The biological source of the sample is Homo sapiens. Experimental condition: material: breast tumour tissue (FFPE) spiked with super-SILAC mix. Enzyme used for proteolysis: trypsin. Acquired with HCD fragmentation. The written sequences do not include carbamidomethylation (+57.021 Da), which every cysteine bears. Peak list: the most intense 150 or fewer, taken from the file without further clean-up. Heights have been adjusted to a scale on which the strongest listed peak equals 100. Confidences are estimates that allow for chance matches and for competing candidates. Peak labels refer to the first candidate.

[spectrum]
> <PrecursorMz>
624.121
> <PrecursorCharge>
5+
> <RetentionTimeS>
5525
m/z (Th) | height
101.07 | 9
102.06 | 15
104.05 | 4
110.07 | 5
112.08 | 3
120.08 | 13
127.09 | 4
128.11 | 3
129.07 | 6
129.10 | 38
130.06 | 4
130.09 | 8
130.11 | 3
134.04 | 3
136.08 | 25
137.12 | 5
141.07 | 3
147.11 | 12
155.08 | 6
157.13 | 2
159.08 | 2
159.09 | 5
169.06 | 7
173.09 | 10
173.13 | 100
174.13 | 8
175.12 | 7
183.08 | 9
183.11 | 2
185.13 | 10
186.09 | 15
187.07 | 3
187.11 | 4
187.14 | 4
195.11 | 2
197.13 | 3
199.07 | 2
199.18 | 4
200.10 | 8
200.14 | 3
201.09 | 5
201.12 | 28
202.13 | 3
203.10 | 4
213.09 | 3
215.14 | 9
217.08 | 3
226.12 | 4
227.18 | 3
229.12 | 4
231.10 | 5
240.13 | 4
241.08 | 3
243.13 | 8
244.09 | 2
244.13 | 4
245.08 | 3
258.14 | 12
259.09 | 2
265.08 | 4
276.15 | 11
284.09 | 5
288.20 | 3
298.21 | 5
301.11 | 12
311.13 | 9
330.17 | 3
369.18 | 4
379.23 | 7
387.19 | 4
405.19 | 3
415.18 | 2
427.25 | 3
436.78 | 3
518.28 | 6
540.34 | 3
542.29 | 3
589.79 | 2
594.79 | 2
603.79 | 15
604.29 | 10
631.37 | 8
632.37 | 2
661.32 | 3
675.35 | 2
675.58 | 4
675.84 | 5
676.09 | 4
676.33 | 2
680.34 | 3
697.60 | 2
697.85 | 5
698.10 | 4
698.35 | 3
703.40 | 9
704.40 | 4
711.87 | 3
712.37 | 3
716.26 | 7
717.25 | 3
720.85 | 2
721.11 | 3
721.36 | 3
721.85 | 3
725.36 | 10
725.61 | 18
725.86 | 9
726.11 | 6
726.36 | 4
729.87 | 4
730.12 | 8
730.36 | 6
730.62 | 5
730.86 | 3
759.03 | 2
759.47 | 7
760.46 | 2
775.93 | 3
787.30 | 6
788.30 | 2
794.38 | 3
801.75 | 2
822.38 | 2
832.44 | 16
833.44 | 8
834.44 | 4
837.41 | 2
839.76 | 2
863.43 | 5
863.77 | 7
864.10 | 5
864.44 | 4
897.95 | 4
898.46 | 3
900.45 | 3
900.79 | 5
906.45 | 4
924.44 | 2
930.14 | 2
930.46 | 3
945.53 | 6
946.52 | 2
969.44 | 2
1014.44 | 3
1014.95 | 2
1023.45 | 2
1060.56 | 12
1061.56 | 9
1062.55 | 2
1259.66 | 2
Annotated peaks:
147.11: y1
276.15: y2
405.19: y3
203.10: y3^2
518.28: y4
631.37: y5
759.47: y6
436.78: y7^2
1259.66: y10
711.87: y11^2
775.93: y12^2
897.95: y14^2
675.35: y16^3
839.76: y20^3
863.43: y21^3
201.12: b2
330.17: b3
129.10: y1-H2O
130.09: y1-NH3
258.14: y2-H2O
387.19: y3-H2O
183.11: b2-H2O
173.13: a2
101.07: imm. Q
102.06: imm. E
136.08: imm. Y
130.11: y1-H2O isotope
174.13: a2 isotope
202.13: b2 isotope
632.37: y5 isotope
863.77: y21^3 isotope
864.10: y21^3 2nd isotope
898.46: y14^2 isotope
First choice: SLEAQADKYSTKEDKYEEEIKLLEEK
Est. probability: 0.99
Modified residues: none
Chemical formula: C136H218N32O51
Share of listed intensity explained: 38%
Stretches of unproven order: S1-L2, A4-Q5, D7-S10, T11-K12, E13-D14